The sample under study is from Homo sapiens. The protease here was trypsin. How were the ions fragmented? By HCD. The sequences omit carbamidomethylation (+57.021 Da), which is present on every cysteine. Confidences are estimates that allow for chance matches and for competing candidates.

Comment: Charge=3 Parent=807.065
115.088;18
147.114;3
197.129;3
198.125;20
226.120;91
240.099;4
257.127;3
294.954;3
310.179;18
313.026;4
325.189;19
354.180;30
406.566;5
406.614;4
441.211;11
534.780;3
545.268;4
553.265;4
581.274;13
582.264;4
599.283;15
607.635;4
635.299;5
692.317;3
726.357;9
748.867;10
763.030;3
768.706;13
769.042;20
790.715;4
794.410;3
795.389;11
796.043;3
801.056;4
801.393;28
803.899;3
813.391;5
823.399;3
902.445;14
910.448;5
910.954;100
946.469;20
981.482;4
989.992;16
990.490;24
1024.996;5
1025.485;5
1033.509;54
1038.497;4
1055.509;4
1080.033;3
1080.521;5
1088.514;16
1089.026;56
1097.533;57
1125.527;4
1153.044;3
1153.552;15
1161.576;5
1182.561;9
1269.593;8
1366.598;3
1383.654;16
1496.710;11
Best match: PQQSSAPVQLNSGSQSNRNEYK - confident, 99%
Elemental formula: C99H159N33O38 | Calculated monoisotopic mass: 2418.1524 Da | Explained intensity: 83% | Cleavages seen: 17 of 21 | Protein: SH3 domain-containing YSC84-like protein 1 (SH3YL1, Q96HL8) | Taxon: Homo sapiens | Measured neutral mass: 2418.173 Da
Fragment matches: y1+ = 147.114, internal PV = 197.129, a2+ = 198.125, b2+ = 226.120, internal QQ = 257.127, y2+ = 310.179, internal PVQ = 325.189, b3+ = 354.180, b4+ = 441.211, y4+ = 553.265, b6-H2O+ = 581.274, b6-NH3+ = 582.264, b6+ = 599.283, y11++ = 635.299, y12++ = 692.317, y13++ = 748.867, parent-H2O+++ = 801.056, parent-NH3+++ = 801.393, y14-H2O++ = 803.899, y6+ = 823.399, y16-NH3++ = 902.445, y7+ = 910.448, y16++ = 910.954, y17++ = 946.469, y18-NH3++ = 981.482, y18++ = 989.992, y18++ M+1 = 990.490, y19-NH3++ = 1024.996, y19++ = 1033.509, y8+ = 1038.497, b20++ = 1055.509, y20-H2O++ = 1088.514, y20-NH3++ = 1089.026, y20++ = 1097.533, y9+ = 1125.527, y21-NH3++ = 1153.044, y21++ = 1161.576, y10+ = 1182.561, y11+ = 1269.593, y12-NH3+ = 1366.598, y12+ = 1383.654, y13+ = 1496.710